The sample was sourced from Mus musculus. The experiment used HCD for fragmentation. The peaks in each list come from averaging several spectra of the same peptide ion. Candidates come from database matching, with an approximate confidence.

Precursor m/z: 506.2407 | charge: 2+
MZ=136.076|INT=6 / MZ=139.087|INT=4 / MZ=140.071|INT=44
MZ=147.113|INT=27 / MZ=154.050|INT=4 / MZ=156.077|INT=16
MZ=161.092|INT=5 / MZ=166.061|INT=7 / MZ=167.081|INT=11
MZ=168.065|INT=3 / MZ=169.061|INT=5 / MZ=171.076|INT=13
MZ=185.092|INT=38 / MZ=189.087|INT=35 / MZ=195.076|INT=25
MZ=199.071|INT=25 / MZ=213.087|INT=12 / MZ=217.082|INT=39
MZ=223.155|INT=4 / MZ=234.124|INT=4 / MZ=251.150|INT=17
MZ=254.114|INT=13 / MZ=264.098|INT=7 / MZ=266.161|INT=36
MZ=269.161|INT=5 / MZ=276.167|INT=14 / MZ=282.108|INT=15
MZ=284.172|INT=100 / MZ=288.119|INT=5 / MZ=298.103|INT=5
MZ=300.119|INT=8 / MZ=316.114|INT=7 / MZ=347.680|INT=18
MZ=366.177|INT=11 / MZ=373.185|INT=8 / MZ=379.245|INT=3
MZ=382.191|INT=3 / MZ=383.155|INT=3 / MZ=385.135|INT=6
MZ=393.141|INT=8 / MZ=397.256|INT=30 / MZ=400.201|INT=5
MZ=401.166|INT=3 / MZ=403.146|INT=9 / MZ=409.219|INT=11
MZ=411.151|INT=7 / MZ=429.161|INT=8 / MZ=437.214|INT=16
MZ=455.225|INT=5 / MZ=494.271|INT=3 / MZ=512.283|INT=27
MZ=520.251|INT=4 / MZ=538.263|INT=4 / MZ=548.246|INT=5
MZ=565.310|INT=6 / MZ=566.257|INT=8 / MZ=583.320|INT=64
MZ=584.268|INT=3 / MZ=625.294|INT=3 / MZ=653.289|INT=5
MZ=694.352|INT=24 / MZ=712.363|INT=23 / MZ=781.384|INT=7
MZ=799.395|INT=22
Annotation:
147.113: y1 +K
284.172: y2 +H
397.256: y3 +I
512.283: y4 +D
583.320: y5 +A
712.363: y6 +E
799.395: y7 +S
400.201: y7²⁺
213.087: b2 +Q[Gln->pyro-Glu]T
300.119: b3 +S
429.161: b4 +E
266.161: y2-H2O
379.245: y3-H2O
494.271: y4-H2O
565.310: y5-H2O
694.352: y6-H2O
347.680: y6-H2O²⁺
781.384: y7-H2O
195.076: b2-H2O
282.108: b3-H2O
411.151: b4-H2O
185.092: a2
401.166: a4
161.092: int. TS-CO
171.076: int. TS-H2O
189.087: int. TS
199.071: int. SE-H2O
217.082: int. SE
223.155: int. IH-CO
251.150: int. IH
288.119: int. SEA
298.103: int. EAD-H2O
316.114: int. EAD
366.177: int. DIH
403.146: int. SEAD
437.214: int. ADIH
Putative IDs:
  Q[Gln->pyro-Glu]TSEADIHK (confidence 99%)
Modifications: cyclisation to pyroglutamate on Q1; Elemental formula: C42H66N12O17; Calculated mass: 1010.4669 Da; Matched intensity: 76%; Order taken from the database: Q1-T2